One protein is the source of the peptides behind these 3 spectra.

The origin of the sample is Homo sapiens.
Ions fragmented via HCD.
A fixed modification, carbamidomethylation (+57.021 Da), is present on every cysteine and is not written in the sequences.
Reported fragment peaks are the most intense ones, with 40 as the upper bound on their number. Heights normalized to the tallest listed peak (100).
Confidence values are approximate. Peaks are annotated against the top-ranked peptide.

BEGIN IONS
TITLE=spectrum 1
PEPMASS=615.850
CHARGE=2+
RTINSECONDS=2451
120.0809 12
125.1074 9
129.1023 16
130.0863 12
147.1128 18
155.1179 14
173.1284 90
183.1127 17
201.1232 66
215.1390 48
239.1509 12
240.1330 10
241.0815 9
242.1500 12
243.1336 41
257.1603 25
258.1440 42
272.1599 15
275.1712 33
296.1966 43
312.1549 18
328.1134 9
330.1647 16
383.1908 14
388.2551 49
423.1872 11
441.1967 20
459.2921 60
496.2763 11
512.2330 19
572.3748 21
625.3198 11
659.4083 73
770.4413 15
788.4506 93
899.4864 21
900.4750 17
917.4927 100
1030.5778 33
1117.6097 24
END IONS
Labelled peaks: {"129.1023": "y_1-H2O", "130.0863": "y_1-NH3", "147.1128": "y_1", "173.1284": "a_2", "183.1127": "b_2-H2O", "201.1232": "b_2", "215.1390": "internal-IE-CO", "242.1500": "internal-LQ", "243.1336": "internal-IE", "257.1603": "y_2-H2O", "258.1440": "y_2-NH3", "272.1599": "internal-SLA", "275.1712": "y_2", "296.1966": "b_3-H2O", "312.1549": "internal-SIE-H2O", "330.1647": "internal-SIE", "388.2551": "y_3", "459.2921": "y_4", "572.3748": "y_5", "659.4083": "y_6", "770.4413": "y_7-H2O", "788.4506": "y_7", "899.4864": "y_8-H2O", "900.4750": "y_8-NH3", "917.4927": "y_8", "1030.5778": "y_9", "1117.6097": "y_10"}
Sequence: LSIEESLALQK
Reliability: confident

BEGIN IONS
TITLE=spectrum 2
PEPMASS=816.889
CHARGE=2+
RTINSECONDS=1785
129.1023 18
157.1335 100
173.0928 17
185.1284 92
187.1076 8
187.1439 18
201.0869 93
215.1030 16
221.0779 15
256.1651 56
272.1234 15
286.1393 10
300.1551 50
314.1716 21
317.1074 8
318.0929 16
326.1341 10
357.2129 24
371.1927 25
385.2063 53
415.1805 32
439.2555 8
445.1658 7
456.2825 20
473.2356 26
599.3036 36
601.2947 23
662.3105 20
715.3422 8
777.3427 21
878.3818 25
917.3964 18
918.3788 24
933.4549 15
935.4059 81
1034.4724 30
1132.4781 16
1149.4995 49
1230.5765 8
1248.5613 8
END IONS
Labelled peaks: {"157.1335": "a_2", "173.0928": "internal-AE-CO", "185.1284": "b_2", "187.1076": "internal-VD-CO", "201.0869": "internal-AE", "215.1030": "internal-VD", "221.0779": "y_2", "256.1651": "b_3", "272.1234": "internal-DVG", "300.1551": "internal-AEV", "314.1716": "internal-IAE", "317.1074": "y_3-H2O", "318.0929": "y_3-NH3", "357.2129": "a_4", "371.1927": "internal-VDVG", "385.2063": "b_4", "415.1805": "internal-AEVD", "445.1658": "y_4-H2O", "599.3036": "b_6", "662.3105": "y_6", "777.3427": "y_7", "878.3818": "y_8", "917.3964": "y_9-H2O", "918.3788": "y_9-NH3", "935.4059": "y_9", "1034.4724": "y_10", "1132.4781": "y_11-NH3", "1149.4995": "y_11", "1248.5613": "y_12"}
Sequence: AIAEVDVGTDKAQNSD
Reliability: confident

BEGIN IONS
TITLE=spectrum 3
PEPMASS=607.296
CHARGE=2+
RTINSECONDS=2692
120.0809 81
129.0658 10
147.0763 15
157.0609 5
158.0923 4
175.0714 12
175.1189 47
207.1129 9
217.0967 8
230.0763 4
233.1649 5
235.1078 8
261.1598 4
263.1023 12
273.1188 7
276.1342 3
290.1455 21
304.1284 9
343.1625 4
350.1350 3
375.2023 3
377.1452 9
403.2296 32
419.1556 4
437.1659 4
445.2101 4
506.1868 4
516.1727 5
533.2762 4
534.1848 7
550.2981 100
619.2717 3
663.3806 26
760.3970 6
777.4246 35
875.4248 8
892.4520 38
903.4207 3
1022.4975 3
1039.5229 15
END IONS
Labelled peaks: {"120.0809": "immonium F", "147.0763": "a_2", "157.0609": "b_2-H2O", "158.0923": "y_1-NH3", "175.0714": "b_2", "175.1189": "y_1", "207.1129": "internal-SF-CO", "217.0967": "internal-SF-H2O", "230.0763": "internal-DN", "233.1649": "internal-LF-CO", "235.1078": "internal-SF", "261.1598": "internal-LF", "263.1023": "internal-FD", "273.1188": "y_2-NH3", "290.1455": "y_2", "304.1284": "b_3-H2O", "343.1625": "internal-DNL", "350.1350": "internal-SFD", "375.2023": "internal-NLF", "377.1452": "internal-FDN", "403.2296": "y_3", "419.1556": "b_4-H2O", "437.1659": "b_4", "533.2762": "y_4-NH3", "534.1848": "b_5-NH3", "550.2981": "y_4", "663.3806": "y_5", "760.3970": "y_6-NH3", "777.4246": "y_6", "875.4248": "y_7-NH3", "892.4520": "y_7", "1022.4975": "y_8-NH3", "1039.5229": "y_8"}
Sequence: SSFDNLFIDR
Reliability: confident

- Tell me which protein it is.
  DNA-directed RNA polymerase II subunit GRINL1A (POLR2M, P0CAP2).

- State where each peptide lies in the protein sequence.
  AIAEVDVGTDKAQNSD (88-103), SSFDNLFIDR (186-195), LSIEESLALQK (304-314).

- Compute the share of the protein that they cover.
  covered=37; length=368 residues; coverage=10%